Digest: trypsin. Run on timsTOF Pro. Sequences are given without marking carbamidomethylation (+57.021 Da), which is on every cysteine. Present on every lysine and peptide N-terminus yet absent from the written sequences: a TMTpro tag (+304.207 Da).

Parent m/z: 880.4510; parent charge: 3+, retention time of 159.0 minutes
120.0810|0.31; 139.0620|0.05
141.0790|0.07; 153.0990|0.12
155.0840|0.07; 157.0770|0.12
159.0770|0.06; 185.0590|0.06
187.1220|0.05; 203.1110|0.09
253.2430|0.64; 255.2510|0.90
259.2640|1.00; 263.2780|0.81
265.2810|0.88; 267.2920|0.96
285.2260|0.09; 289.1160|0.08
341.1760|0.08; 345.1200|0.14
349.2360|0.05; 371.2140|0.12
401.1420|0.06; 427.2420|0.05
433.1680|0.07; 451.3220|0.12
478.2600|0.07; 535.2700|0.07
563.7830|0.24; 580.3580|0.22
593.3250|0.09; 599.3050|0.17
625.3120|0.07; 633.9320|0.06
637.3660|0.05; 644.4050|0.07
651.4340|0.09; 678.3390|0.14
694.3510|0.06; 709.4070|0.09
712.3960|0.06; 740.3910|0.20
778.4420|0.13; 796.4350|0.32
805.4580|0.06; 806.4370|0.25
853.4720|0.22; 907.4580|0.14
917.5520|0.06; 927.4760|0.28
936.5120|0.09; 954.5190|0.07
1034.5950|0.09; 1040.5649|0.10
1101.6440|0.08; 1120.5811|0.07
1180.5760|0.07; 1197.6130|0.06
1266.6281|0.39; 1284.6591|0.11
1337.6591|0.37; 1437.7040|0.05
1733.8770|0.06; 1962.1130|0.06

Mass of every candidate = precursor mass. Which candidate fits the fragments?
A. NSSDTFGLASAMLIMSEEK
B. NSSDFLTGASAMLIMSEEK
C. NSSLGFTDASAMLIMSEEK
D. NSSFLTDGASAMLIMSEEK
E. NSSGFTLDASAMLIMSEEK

D (NSSFLTDGASAMLIMSEEK).

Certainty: 99%
Annotation: 120.0810 is F immonium, 451.3220 is y1, 580.3580 is y2, 593.3250 is b3, 709.4070 is y3, 712.3960 is a4, 740.3910 is b4, 778.4420 is y4-H2O, 796.4350 is y4, 853.4720 is b5, 927.4760 is y5, 936.5120 is b6-H2O, 954.5190 is b6, 1040.5649 is y6, 1180.5760 is b9-NH3, 1197.6130 is b9, 1266.6281 is b10-H2O, 1284.6591 is b10, 1337.6591 is b11-H2O